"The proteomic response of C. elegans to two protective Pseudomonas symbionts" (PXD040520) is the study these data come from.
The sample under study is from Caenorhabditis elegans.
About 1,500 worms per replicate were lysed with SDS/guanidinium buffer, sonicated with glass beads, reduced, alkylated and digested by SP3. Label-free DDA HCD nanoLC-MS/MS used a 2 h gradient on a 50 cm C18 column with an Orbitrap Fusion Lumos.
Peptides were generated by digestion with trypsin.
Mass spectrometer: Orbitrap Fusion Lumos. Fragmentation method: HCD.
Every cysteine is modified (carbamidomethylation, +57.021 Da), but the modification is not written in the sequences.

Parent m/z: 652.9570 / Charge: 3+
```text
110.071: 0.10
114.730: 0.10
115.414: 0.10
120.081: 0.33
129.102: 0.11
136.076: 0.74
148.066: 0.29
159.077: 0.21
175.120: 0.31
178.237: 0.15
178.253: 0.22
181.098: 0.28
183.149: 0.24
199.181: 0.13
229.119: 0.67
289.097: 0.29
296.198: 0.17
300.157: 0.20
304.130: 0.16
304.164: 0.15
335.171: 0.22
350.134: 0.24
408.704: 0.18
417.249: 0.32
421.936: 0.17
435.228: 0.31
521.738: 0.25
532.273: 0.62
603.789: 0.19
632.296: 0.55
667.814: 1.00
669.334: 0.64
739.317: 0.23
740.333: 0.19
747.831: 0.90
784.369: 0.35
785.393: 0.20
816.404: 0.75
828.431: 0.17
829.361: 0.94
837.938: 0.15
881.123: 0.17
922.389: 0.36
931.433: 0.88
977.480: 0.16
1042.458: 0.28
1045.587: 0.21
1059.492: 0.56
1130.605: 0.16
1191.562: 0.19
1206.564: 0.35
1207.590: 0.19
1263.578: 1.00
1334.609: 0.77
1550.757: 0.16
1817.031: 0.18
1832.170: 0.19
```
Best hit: LN[+0.9840]AYCAGFQDFHDLER (0.99)
Mods: deamidation on N2
Chemical formula: C86H121N23O28S
Precursor error: +1.0 ppm
Explained intensity: 73%
Bond coverage: 15 of 15
Measured neutral mass: 1955.849 Da
Order not fixed by the main ion series: none
Annotated peaks: [(667.814, "y11^2+"), (1263.578, "y10"), (829.361, "y13^2+"), (747.831, "y12^2+"), (931.433, "y7"), (1334.609, "y11"), (816.404, "y6"), (136.076, "imm. Y"), (229.119, "b2"), (669.334, "y5"), (532.273, "y4"), (1059.492, "y8"), (632.296, "y10^2+"), (922.389, "y15^2+"), (1206.564, "y9"), (120.081, "imm. F"), (417.249, "y3"), (175.120, "y1"), (289.097, "internal CAG"), (1042.458, "y8-NH3"), (521.738, "y8-NH3^2+"), (350.134, "internal N[+0.9840]AY"), (739.317, "y12-NH3^2+"), (335.171, "y5^2+"), (300.157, "b3"), (603.789, "y9^2+"), (408.704, "y6^2+"), (304.164, "y2"), (110.071, "imm. H")]